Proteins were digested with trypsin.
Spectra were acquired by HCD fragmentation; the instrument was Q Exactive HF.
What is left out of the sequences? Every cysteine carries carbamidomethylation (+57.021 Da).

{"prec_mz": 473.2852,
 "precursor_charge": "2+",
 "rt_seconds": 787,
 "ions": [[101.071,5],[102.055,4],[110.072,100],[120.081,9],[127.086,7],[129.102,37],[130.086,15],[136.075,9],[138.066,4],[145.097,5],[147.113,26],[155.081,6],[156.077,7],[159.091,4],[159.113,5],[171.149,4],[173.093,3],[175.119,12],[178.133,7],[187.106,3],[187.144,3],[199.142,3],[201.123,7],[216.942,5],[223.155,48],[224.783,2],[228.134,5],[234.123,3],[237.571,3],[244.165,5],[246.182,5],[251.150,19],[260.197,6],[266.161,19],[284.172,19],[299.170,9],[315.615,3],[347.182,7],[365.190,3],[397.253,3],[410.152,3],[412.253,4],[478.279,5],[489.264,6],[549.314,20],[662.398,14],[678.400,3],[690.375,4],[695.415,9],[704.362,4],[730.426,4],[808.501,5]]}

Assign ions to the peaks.
147.113: y1
284.172: y2
397.253: y3
695.415: y6
808.501: y7
251.150: b2
365.190: b3
478.279: b4
549.314: b5
662.398: b6
129.102: y1-18
130.086: y1-17
266.161: y2-18
678.400: y6-17
347.182: b3-18
223.155: a2
228.134: internal-IN
299.170: internal-NLA
412.253: internal-INLA
110.072: immonium H

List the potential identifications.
{"HINLAIHK": "secure, 99%"}

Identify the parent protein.
Histone H2A (H312_02528, A0A059EZ12), residues 83 to 90.

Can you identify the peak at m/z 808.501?
m/z 808.501: y7, the last 7 residues (INLAIHK), charge 1+.